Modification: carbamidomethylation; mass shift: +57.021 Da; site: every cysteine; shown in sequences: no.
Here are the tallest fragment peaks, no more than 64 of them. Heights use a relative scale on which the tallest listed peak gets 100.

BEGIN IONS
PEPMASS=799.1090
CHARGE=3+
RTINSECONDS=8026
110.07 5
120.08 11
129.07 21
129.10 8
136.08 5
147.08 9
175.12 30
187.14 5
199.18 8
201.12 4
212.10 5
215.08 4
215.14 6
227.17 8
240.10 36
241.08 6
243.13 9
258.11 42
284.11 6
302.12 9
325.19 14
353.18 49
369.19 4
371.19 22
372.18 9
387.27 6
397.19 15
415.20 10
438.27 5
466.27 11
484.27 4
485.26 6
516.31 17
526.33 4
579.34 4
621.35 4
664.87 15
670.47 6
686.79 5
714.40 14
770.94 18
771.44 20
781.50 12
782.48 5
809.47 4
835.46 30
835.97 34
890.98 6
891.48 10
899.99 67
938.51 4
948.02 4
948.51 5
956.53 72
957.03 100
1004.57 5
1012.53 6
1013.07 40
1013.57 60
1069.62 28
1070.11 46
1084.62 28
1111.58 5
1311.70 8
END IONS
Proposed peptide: EQLLLEELVSLVNQRDELVR (firm, 99%)
Molecular formula: C104H179N29O35; Mass error: -2.8 ppm; Explained intensity: 73%; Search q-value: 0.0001; Protein: EH domain-binding protein 1-like protein 1 (Ehbp1l1, Q99MS7); Protein's organism: Mus musculus
Marked peaks:
175.12,y1
199.18,internal-LL-CO
201.12,internal-SL
215.14,internal-LE-CO
227.17,internal-LL
240.10,b2-H2O
241.08,b2-NH3
243.13,internal-LE
258.11,b2
353.18,b3-H2O
371.19,b3
372.18,internal-LEE
387.27,y3
466.27,b4-H2O
484.27,b4
485.26,internal-LLEE
516.31,y4
621.35,y10 2+
664.87,y11 2+
714.40,y12 2+
770.94,y13 2+
771.44,y13 2+ iso1
835.46,y14 2+
835.97,y14 2+ iso1
890.98,y15-H2O 2+
891.48,y15-H2O 2+ iso1
899.99,y15 2+
948.02,y16-NH3 2+
956.53,y16 2+
957.03,y16 2+ iso1
1004.57,y17-NH3 2+
1013.07,y17 2+
1013.57,y17 2+ iso1
1111.58,y9-NH3
1311.70,y11-NH3

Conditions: The sample was taken from Mus musculus. Digestion was done with trypsin. Fragmentation by HCD; spectra measured on Orbitrap Exploris 480.